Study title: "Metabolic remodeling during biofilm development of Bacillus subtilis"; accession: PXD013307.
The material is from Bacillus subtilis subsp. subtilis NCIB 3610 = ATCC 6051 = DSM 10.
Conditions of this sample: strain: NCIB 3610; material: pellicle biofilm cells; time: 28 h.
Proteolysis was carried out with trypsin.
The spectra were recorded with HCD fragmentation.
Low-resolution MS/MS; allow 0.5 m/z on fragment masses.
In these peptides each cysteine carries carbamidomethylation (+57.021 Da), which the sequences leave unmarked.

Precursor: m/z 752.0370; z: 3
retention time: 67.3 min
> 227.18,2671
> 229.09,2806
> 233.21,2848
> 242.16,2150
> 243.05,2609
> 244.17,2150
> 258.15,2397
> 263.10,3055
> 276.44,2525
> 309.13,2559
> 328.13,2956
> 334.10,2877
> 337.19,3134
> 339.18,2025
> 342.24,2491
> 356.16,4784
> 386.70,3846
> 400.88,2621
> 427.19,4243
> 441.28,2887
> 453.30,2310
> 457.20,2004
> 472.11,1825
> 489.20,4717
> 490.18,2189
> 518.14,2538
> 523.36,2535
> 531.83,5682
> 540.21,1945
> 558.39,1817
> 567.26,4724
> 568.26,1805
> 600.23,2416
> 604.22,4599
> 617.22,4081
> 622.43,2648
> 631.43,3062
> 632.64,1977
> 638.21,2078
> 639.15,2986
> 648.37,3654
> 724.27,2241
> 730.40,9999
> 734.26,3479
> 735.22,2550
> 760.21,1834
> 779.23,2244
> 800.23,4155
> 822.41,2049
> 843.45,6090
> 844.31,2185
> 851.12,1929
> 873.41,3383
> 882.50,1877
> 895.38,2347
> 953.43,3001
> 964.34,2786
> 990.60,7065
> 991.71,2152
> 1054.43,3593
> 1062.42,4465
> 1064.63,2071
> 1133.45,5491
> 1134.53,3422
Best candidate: DMSRNPVFDAMFILQNVEK (confidence 99%)
Chemical formula: C99H156N26O30S2
Calculated monoisotopic mass: 2253.0922 Da
Cleavages seen: 11 of 18
From protein: Plipastatin synthase subunit A (ppsA, P39845)
Species: Bacillus subtilis
Assignments:
b(2)-H2O: 229.09
y(2)-H2O: 258.15
y(5)^2: 309.13
b(3): 334.10
b(7)^2: 400.88
b(4)-H2O or y(4)-NH3: 472.11
y(4): 489.20
b(9)^2: 531.83
b(10)-H2O^2: 558.39
b(10)^2: 567.26
y(5)-NH3: 600.23
b(5): 604.22
y(5): 617.22
y(6): 730.40
b(7): 800.23
y(7): 843.45
y(7) 13C: 844.31
y(8): 990.60
y(8) 13C: 991.71
b(18)^2: 1054.43
b(9): 1062.42
b(10): 1133.45
b(10) 13C: 1134.53